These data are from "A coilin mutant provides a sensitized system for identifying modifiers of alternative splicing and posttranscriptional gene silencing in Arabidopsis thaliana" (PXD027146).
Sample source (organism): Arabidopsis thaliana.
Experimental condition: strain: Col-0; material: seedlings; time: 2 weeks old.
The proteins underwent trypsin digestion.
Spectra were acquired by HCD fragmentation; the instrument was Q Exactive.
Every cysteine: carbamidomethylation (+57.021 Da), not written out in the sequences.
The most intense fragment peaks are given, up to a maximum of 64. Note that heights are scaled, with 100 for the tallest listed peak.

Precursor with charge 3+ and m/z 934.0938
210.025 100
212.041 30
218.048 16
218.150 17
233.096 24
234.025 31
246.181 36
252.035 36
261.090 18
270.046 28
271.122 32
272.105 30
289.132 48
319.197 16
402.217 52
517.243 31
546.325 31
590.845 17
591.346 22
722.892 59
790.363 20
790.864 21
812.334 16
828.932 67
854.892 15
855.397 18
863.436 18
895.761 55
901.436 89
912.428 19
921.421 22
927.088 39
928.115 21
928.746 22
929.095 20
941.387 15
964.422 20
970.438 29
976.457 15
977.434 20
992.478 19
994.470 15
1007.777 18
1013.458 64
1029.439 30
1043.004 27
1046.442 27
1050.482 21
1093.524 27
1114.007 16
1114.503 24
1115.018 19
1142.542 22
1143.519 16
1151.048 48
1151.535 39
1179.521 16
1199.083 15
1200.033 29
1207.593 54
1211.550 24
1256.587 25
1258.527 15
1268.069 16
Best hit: CKLDTTEES[Phospho]PDERENTAVVSNVVK (confidence 99%)
Mods: phosphorylation on S9 | Calculated mass: 2799.2634 Da | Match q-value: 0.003 | Protein match: Coilin (COIL, Q8RWK8) | Order not shown by the fragments: C1-K2, T5-E8, P10-D11, E12-V19, S20-V22, V23-K24
Fragment ions:
246.181  y2
271.122  b2-H2O
272.105  b2-NH3
289.132  b2
402.217  b3
517.243  b4
546.325  y5
722.892  y13^2
812.334  b13-H2O^2
828.932  y15^2
863.436  y16-H3PO4^2
901.436  parent-H3PO4^3
912.428  y16^2
977.434  b8
992.478  y18-H3PO4^2
1043.004  y19-H3PO4^2
1046.442  b9-H3PO4
1093.524  y20-H3PO4^2
1151.048  y21-H3PO4^2
1179.521  b21-H3PO4^2
1200.033  y21^2
1207.593  y22-H3PO4^2
1256.587  y22^2
1258.527  b11-H3PO4